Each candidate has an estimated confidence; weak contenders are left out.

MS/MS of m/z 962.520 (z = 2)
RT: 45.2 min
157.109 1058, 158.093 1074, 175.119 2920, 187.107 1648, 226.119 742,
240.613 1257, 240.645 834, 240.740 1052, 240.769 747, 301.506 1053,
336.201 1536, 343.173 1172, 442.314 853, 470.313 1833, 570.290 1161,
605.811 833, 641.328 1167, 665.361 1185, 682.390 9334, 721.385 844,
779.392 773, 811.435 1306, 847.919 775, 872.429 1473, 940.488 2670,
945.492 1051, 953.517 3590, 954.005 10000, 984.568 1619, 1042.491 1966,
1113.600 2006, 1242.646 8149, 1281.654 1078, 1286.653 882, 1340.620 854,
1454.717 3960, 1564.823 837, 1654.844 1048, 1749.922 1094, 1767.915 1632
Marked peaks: y1-H2O at 157.109, y1-NH3 at 158.093, y1 at 175.119, y4-NH3 at 343.173, a4 at 442.314, b4 at 470.313, b10^2 at 570.290, b11^2 at 605.811, b12^2 at 641.328, b6-NH3 at 665.361, b6 at 682.390, b7 at 811.435, b8 at 940.488, parent-H2O^2 at 953.517, parent-NH3^2 at 954.005, y11 at 984.568, y12 at 1113.600, y13 at 1242.646, b12 at 1281.654, y15 at 1454.717, b15 at 1564.823, y17 at 1654.844, b18 at 1749.922, y18 at 1767.915
Leading candidate: RLTVPDEEQAAALAVAGGR - high
Molecular formula: C81H138N26O28 | Intensity explained: 78% | Bond coverage: 11 of 18 | Neutral mass: 1923.025 Da

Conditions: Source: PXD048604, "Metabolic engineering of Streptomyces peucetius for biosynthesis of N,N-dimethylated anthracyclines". The sample material stems from Streptomyces peucetius subsp. caesius. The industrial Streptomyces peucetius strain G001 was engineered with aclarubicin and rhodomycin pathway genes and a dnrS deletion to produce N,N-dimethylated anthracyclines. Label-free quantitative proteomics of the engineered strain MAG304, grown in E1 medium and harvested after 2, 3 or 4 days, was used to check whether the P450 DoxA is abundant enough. The protein sample was treated with trypsin for digestion. The peptide ions were fragmented by HCD; the mass spectrometer was Q Exactive HF.